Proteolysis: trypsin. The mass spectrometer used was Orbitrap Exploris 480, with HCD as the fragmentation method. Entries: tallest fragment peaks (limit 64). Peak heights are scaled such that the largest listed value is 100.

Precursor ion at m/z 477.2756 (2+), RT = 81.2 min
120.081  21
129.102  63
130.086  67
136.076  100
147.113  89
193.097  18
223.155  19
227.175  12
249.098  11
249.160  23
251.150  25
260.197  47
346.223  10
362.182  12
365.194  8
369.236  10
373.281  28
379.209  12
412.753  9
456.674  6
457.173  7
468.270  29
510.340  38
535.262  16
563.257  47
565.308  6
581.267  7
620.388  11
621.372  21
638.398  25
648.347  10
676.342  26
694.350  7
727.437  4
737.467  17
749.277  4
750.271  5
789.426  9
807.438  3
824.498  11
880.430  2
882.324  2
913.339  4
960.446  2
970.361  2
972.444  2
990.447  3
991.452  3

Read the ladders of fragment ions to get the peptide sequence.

Given a precursor m/z of 477.2756 and a charge of 2+, the neutral mass equals 952.537 Da.

y ladder as read from the C-terminus, with water plus a proton (19.018) as the base:
y1 147.113: +128.095 = K
y2 260.197: +113.084 = L/I
y3 373.281: +113.084 = L/I
y4 510.340: +137.059 = H
y5 638.398: +128.058 = Q
y6 737.467: +99.069 = V
y7 824.498: +87.031 = S
Intact peptide (MH+) less the final y ion: 129.05 = E

b ladder from the N-terminus, baseline proton = 1.007:
b? 581.267: +580.260 = a gap, not read here
b? 694.350: +113.083 = L/I
b? 807.438: +113.088 = L/I
Step from the final b ion to the whole peptide (MH+ - H2O): 128.10 = K

The sequence assigned to this spectrum is ESVQHILK, and its computed mass is 952.534 Da. The ladders do not distinguish L from I.

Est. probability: 99%
Labelled peaks: y1 at 147.113 | y2 at 260.197 | y3 at 373.281 | y4 at 510.340 | y5 at 638.398 | y6 at 737.467 | y6^2+ at 369.236 | y7 at 824.498 | y7^2+ at 412.753 | b5 at 581.267 | b6 at 694.350 | b7 at 807.438 | y1-H2O at 129.102 | y1-NH3 at 130.086 | y5-NH3 at 621.372 | b5-H2O at 563.257 | b6-H2O at 676.342 | b7-H2O at 789.426 | precursor-H2O^2+ at 468.270 | int(HI-CO) at 223.155 | int(IL) at 227.175 | int(HI) at 251.150 | int(VQH) at 365.194 | int(QHI) at 379.209